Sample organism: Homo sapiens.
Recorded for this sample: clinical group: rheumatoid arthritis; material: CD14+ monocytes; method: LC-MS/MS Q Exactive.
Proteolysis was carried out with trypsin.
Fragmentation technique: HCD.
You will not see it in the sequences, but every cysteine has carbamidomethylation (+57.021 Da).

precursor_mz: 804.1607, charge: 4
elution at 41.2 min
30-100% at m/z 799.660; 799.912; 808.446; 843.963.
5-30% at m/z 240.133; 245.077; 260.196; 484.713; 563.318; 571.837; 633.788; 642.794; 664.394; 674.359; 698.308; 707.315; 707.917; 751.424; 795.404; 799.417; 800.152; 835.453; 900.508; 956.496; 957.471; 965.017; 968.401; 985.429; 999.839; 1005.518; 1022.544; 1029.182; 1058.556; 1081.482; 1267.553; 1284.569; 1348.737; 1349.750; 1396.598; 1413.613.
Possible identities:
1. QAQQERDELADEIANSSGKGALALEEKRR via the M+1 peak - 90%
Modifications: none
Formula: C131H222N44O50
Calculated monoisotopic mass: 3211.6181 Da
Backbone bonds with an ion: 10 of 28
From protein: Myosin-9 (MYH9, P35579)
Residues: 1698-1726
Species: Homo sapiens
Stretches of unproven order: Q1-E8, L9-A10, G18-K19, G20-R29
Peak identities: y16^2 = 843.963, y15^2 = 808.446, parent-17^4 isotope = 799.912, parent-17^4 = 799.660, y14^2 = 751.424, y16-17^2 = 835.453, y17^2 = 900.508, b12-18^2 = 698.308, parent-18^4 = 799.417, y13^2 = 707.917, b8-17 = 968.401, y19^2 = 1022.544, b11-18^2 = 633.788, b12 = 1413.613, b12^2 = 707.315, b11^2 = 642.794, b12-17 = 1396.598, y18^2 = 965.017, y12^2 = 664.394, b9-17 = 1081.482, y10^2 = 571.837, b11-17 = 1267.553, y10-17^2 = 563.318, b11 = 1284.569, b8 = 985.429, int DE = 245.077, b8-17^2 = 484.713